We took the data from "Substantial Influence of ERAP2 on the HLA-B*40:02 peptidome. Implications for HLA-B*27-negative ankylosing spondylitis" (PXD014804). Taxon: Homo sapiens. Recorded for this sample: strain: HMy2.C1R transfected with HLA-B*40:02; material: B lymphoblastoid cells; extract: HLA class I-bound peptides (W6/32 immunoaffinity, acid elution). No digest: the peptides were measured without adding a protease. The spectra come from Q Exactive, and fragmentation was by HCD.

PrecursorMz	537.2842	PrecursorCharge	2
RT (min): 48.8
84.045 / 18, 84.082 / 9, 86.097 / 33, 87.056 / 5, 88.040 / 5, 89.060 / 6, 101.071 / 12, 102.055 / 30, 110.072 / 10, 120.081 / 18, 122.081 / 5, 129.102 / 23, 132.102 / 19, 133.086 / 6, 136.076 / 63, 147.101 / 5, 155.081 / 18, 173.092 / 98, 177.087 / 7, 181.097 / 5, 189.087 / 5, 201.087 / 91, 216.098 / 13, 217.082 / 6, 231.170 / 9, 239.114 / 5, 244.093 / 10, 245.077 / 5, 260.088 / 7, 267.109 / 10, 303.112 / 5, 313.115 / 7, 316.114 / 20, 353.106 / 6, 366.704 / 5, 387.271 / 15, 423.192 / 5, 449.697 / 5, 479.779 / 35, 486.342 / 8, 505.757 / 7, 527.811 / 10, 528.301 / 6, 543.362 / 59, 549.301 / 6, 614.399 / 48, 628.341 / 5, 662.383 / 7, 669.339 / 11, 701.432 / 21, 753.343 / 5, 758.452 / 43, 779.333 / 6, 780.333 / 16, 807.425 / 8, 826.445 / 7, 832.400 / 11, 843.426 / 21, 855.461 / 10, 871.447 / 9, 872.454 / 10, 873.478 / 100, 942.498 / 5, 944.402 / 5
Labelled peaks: 132.102 -> y1; 231.170 -> y2; 387.271 -> y3; 486.342 -> y4; 543.362 -> y5; 614.399 -> y6; 701.432 -> y7; 758.452 -> y8; 873.478 -> y9; 201.087 -> b2; 316.114 -> b3; 855.461 -> y9-H2O; 173.092 -> a2; 216.098 -> internal GSA; 217.082 -> internal ED-CO; 245.077 -> internal ED; 260.088 -> internal DGS; 84.045 -> imm(E-H2O); 86.097 -> imm(L/I); 88.040 -> imm(D); 102.055 -> imm(E)
Putative peptide: AEDGSAGVRVL (secure)
PTMs: none; Elemental formula: C44H76N14O17; Calculated monoisotopic mass: 1072.5513 Da; Precursor mass error: +2.4 ppm; Share of listed intensity explained: 60%; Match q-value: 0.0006; Protein: Zinc finger CCCH-type with G patch domain-containing protein (ZGPAT, Q8N5A5); Residues: 158-168; Taxon: Homo sapiens; Residues whose order the peaks leave open: A1-E2